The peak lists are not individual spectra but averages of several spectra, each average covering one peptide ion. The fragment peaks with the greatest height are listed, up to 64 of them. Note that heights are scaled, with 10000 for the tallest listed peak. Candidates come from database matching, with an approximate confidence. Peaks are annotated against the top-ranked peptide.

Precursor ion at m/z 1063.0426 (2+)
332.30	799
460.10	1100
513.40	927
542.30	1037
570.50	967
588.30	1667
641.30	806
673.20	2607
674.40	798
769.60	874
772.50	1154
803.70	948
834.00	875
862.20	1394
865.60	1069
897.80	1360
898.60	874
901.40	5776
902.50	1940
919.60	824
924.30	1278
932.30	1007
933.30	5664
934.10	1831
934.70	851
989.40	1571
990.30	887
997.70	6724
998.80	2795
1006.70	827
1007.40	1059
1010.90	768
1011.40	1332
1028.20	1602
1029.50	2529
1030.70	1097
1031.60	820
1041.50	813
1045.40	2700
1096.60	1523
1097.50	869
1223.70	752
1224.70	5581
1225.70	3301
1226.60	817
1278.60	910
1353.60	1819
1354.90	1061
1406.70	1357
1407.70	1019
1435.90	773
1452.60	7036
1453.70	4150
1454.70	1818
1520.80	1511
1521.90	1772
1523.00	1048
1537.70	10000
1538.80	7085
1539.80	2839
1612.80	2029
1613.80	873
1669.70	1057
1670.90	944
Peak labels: [(513.40, "y5"), (673.20, "y6 +C(+57.02)"), (772.50, "y7 +V"), (1096.60, "y10 +PNL"), (1224.70, "y11 +K"), (1537.70, "y14 +PTD"), (769.60, "y14++"), (862.20, "y16++ +GK"), (332.30, "b3 +MEA"), (460.10, "b5 +AG"), (588.30, "b6 +K"), (901.40, "b9 +PTD"), (1029.50, "b10 +K"), (1353.60, "b13 +PNL"), (1452.60, "b14 +V"), (1612.80, "b15 +C(+57.02)"), (1669.70, "b16 +G"), (1520.80, "y14-NH3"), (1011.40, "b10-H2O"), (1223.70, "b12-NH3"), (1435.90, "b14-NH3"), (933.30, "y18++ or b18++"), (997.70, "y19++ or b19++"), (902.50, "b9 isotope"), (1030.70, "b10 isotope"), (1097.50, "y10 isotope"), (1225.70, "y11 isotope"), (1453.70, "b14 isotope"), (1521.90, "y14-NH3 isotope"), (1538.80, "y14 isotope"), (1613.80, "b15 isotope")]
Hits:
- MEAAGKPTDKPNLVC(+57.02)GPVQI (99%)
PTMs: carbamidomethylation on C15
Chemical formula: C91H153N25O29S2
Monoisotopic mass: 2124.0707 Da
Intensity explained: 68%

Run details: Material from Escherichia coli was analysed. The experiment used CID for fragmentation. The fragment scans are low resolution (about ±0.5 m/z).